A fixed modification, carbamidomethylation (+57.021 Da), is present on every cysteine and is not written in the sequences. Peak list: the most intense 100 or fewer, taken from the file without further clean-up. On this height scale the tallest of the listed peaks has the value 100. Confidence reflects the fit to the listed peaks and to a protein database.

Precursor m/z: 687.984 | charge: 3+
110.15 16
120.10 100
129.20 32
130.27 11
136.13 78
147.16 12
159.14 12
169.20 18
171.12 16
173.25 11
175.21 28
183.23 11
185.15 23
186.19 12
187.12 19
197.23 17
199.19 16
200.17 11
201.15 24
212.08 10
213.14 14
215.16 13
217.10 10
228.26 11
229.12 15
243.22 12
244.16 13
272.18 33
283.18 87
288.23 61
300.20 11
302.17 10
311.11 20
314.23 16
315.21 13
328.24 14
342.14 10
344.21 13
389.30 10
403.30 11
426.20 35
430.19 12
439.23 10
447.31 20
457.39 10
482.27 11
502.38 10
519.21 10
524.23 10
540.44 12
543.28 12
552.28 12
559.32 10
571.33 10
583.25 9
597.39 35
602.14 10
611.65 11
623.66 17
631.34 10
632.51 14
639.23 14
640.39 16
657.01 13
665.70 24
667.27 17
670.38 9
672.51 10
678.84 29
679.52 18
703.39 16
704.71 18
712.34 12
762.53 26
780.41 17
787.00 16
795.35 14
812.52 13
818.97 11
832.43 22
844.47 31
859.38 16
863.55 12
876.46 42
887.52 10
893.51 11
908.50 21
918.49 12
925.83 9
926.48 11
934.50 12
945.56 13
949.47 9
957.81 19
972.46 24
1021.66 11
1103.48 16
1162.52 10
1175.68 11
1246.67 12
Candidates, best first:
1. FYDIDEGHILM[+15.9949]DGHDLR, 0.99
Mods: oxidation on M11; Chemical formula: C90H132N24O30S; Bond coverage: 12 of 16; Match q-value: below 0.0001
Fragment matches: y1 at 175.21, y2 at 288.23, y3 at 403.30, y5 at 597.39, y6 at 712.34, y7 at 859.38, y8 at 972.46, y9(2+) at 543.28, y11(2+) at 640.39, y13(2+) at 762.53, y14(2+) at 818.97, y15(2+) at 876.46, b2 at 311.11, b3 at 426.20, a2 at 283.18, imm H at 110.15, imm F at 120.10, imm Y at 136.13

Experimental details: The sample is from Salmonella phage SPN3US. Sample conditions: material: cells; medium: M9CA medium with glucose. The peptides come from proteins digested with trypsin. Instrument: Orbitrap Fusion Lumos. The fragment scans are low resolution (about ±0.5 m/z).